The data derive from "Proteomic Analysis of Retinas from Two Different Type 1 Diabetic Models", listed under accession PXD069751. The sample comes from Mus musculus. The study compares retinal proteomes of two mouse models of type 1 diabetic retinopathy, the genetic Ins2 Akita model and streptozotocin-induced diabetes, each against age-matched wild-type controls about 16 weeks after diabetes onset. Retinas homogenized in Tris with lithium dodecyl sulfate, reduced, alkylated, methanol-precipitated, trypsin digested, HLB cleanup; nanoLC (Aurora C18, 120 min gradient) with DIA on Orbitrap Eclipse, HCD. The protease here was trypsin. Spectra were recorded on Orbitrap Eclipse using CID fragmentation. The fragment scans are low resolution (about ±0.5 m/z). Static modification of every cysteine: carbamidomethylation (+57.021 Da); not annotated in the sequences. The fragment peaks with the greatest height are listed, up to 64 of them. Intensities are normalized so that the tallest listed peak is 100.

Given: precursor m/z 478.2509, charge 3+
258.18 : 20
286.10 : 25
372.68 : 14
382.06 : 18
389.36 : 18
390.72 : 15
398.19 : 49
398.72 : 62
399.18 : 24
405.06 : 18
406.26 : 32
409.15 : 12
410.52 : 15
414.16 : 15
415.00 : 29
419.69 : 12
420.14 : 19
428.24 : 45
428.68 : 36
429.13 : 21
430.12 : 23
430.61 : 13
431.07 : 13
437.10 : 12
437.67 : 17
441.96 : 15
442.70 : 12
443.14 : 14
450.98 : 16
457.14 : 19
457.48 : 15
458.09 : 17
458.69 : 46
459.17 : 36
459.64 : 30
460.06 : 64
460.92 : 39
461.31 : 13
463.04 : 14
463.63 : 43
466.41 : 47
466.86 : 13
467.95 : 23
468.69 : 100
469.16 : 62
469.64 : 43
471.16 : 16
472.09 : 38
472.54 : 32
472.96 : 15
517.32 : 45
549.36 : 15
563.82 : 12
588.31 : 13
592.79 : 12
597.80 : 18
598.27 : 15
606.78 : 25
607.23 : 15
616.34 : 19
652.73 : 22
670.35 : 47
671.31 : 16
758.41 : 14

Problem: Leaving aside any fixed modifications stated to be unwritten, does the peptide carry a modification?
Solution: No, none to report.

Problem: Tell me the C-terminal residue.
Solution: Residue: arginine (R).

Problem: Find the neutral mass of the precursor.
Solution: Computed: 1431.731 Da. Method: (m/z − 1.00728) × 3.

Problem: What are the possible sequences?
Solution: {"QSSSLGEQVQTLR": "99%"}

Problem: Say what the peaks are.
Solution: 389.36: y3, 517.32: y4, 616.34: y5, 372.68: y6(2+), 409.15: b8(2+), 458.69: b9(2+), 472.54: precursor-H2O(3+)

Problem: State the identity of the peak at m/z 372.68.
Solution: mz=372.68; ion=y6(2+); description=the last 6 residues (QVQTLR), charge 2+

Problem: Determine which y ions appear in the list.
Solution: y3, y4, y5 and y6.

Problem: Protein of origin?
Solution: Rootletin (Crocc, Q8CJ40), residues 1776 to 1788.

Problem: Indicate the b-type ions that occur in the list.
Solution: b8 and b9.